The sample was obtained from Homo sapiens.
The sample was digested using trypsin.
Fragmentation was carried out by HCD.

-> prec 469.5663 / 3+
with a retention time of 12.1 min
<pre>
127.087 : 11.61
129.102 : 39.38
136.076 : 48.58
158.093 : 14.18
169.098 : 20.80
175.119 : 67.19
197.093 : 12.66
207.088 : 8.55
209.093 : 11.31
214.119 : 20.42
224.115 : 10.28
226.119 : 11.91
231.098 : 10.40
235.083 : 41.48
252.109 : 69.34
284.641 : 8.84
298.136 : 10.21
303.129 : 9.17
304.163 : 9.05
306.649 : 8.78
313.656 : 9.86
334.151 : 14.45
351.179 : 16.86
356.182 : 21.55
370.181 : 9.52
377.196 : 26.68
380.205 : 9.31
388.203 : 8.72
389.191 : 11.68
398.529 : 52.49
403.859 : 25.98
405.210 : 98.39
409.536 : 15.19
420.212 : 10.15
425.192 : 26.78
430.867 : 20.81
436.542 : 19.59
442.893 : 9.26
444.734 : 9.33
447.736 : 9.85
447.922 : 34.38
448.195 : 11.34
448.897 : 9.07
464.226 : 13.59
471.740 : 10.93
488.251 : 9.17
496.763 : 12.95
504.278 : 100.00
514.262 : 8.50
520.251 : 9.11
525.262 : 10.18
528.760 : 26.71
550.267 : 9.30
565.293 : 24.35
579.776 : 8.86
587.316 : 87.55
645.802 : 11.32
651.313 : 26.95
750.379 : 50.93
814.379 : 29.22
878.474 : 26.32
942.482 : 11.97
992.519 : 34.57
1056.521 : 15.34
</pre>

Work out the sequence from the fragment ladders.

Charge 3+ and m/z 469.5663 put the neutral mass of the precursor at 1405.677 Da.

From a start of water plus a proton (19.018), the y ions read from the C-terminal end:
y1 175.119: +156.101 = R
y2 304.163: +129.044 = E
y3 405.210: +101.047 = T
y4 504.278: +99.068 = V
y5 651.313: +147.035 = M(+15.99)
y6 814.379: +163.066 = Y
y7 942.482: +128.103 = K
y8 1056.521: +114.039 = N
Taking the last y ion from MH+ leaves 350.16 = an unassigned stretch

With a proton (1.007) as the starting point, the b ladder from the N-terminus reads:
b2 214.119: +213.112 = a mass that would fit G + R, or N + V
b3 351.179: +137.060 = H

That gives [213.112 Da]HNKYM(ox)VTER; these steps do not settle the rest.

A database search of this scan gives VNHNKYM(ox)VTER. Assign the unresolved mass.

VN accounts for the 213.112 gap (calc. 213.111).
Whole peptide: calculated 1405.677 Da, measured 1405.677.

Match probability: 99%
Explained peaks: 136.08 immonium Y, 158.09 y1-NH3, 175.12 y1, 197.09 b2-NH3, 214.12 b2, 304.16 y2, 334.15 b3-NH3, 351.18 b3, 370.18 b6-NH3^2, 380.21 HNK internal, 398.53 y9^3, 405.21 y3, 436.54 y10^3, 448.20 b4-NH3, 471.74 y7^2, 496.76 y8-CH4SO^2, 504.28 y4, 520.25 y8-NH3^2, 528.76 y8^2, 587.32 y5-CH4SO, 645.80 y10-NH3^2, 651.31 y5, 750.38 y6-CH4SO, 814.38 y6, 878.47 y7-CH4SO, 942.48 y7, 992.52 y8-CH4SO, 1056.52 y8